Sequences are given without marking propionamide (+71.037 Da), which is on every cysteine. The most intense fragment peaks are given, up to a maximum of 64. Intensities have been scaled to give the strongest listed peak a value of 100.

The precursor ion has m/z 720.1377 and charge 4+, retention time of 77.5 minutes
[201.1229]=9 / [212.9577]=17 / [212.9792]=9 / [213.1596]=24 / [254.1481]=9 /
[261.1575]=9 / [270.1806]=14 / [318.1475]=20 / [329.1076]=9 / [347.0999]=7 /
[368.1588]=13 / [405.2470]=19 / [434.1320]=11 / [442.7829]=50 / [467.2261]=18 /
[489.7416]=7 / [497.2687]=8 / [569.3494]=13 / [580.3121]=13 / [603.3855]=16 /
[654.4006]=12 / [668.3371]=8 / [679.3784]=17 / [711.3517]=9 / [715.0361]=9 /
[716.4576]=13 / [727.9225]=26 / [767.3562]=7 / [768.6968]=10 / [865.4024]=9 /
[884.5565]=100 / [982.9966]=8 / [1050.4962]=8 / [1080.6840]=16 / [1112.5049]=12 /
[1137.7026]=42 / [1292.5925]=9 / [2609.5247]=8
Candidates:
- IVGYFVSGCDPTIM[Oxidation]GIGPVPAISGALKK, strong
Mods: oxidation on M14
Molecular formula: C131H213N31O37S2
Theoretical neutral mass: 2876.5180 Da
Bond coverage: 12 of 27
From protein: 3-ketoacyl-CoA thiolase, mitochondrial (ACAA2, Q3T0R7)
Residues the ladder does not order: I1-V2, Y4-F5, S7-D10, P11-I13, G15-I16, P18-V19, P20-A21, S23-K28
Matched peaks: 201.1229 int. IS | 213.1596 b2 | 254.1481 int. GPV | 270.1806 b3 | 318.1475 int. IM[Oxidation]G | 347.0999 int. GCD | 368.1588 int. GYF | 434.1320 int. SGCD | 442.7829 y9++ | 467.2261 int. VGYF | 497.2687 int. PAISGA | 569.3494 y12++ | 580.3121 b5 | 603.3855 y6 | 654.4006 y14++ | 679.3784 b6 | 716.4576 y7 | 727.9225 y15++ | 884.5565 y9 | 1080.6840 y11 | 1112.5049 b10 | 1137.7026 y12 | 1292.5925 b12-H2O

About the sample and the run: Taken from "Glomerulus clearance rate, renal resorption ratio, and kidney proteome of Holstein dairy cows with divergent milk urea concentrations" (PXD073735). Sample organism: Bos taurus. Experimental condition: strain: German Holstein; material: kidney cortex and medulla; medium: total mixed ration, 15% crude protein. Peptides were generated by digestion with trypsin. The instrument in this experiment was Q Exactive HF.